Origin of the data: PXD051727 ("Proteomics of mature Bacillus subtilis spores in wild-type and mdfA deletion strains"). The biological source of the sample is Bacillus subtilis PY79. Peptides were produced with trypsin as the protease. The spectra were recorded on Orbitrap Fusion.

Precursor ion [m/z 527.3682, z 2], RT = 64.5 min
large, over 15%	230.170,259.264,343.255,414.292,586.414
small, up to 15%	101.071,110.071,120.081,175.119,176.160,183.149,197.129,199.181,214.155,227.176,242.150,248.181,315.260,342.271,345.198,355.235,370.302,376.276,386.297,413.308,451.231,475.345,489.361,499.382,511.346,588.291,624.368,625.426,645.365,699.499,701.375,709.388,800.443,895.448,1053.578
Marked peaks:
101.071 → Q immonium
199.181 → a2
227.176 → b2
230.170 → whole tag
355.235 → b3
376.276 → y1
489.361 → y2
586.414 → y3
699.499 → y4
Best candidate: ILQLPIK[TMT6plex], probability 0.99
Mods: a TMT 6/10/11-plex tag on K7 | Formula: C48[13C]4H93N10[15N]O11 | Calculated monoisotopic mass: 1052.7161 Da | Mass error: +5.5 ppm | Share of listed intensity explained: 24% | Cleavages seen: 5 of 6 | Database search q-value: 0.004 | From protein: Homoserine dehydrogenase (hom, P19582) | Protein positions: 379-385 | Protein's organism: Bacillus subtilis | Observed mass: 1052.722 Da | Residues the ladder does not order: none